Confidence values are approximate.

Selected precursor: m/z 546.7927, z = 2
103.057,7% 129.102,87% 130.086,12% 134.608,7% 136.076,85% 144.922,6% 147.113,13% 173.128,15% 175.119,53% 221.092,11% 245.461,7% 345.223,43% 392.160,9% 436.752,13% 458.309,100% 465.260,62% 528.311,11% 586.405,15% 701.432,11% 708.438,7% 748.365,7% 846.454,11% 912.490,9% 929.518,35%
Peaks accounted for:
ion	m/z
y4	458.31
immonium Y	136.08
y9++	465.26
y1	175.12
y3	345.22
y9	929.52
y5	586.41
y8++	436.75
b2	221.09
y6	701.43
y9-NH3	912.49
b4	392.16
b7	748.37
Proposed peptides:
- YGGNDKIAVR, probability 0.99
PTMs: none
Share of listed intensity explained: 71%
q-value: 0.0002
From protein: Intracellular hyaluronan-binding protein 4 (HABP4, Q5JVS0)
Species: Homo sapiens
Neutral mass: 1091.571 Da
Order taken from the database: G3-N4, A8-V9

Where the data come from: Material from Homo sapiens was analysed. The sample: run type: fraction series; material: kidney cortex biopsy, pooled; fraction: gel slice 13. The proteins had been digested by trypsin. Data acquired on Q Exactive HF.